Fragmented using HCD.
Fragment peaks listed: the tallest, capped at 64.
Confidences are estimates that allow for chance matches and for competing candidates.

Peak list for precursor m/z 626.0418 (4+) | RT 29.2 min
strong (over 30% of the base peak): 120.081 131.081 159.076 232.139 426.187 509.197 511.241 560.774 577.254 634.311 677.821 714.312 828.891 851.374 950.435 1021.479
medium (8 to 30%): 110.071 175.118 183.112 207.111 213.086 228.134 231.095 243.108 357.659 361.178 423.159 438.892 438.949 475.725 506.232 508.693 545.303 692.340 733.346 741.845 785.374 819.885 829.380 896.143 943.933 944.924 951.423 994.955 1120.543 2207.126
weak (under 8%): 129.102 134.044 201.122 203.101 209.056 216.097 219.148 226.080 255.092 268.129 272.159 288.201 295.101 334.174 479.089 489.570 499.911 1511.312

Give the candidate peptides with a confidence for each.
  SALNQTTESSQSFVAVHHSEEGR | confident, 99%

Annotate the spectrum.
677.821 = y12++, 714.312 = y6+, 851.374 = y7+, 560.774 = y10++, 511.241 = y9++, 577.254 = y5+, 426.187 = y7++, 634.311 = y11++, 159.076 = b2+, 828.891 = y15++, 131.081 = a2+, 1021.479 = y9+, 232.139 = y2+, 950.435 = y8+, 120.081 = Imm-F, 733.346 = y13-NH3++, 243.108 = internal NQ, 110.071 = Imm-H, 785.374 = y14++, 228.134 = internal LN, 819.885 = y15-H2O++, 175.118 = y1+, 1120.543 = y10+, 943.933 = y17++, 213.086 = internal TE-H2O, 741.845 = y13++, 361.178 = y3+, 231.095 = internal TE, 357.659 = y6++, 475.725 = y8++, 334.174 = internal SFV, 272.159 = b3+, 216.097 = internal SQ, 203.101 = internal TT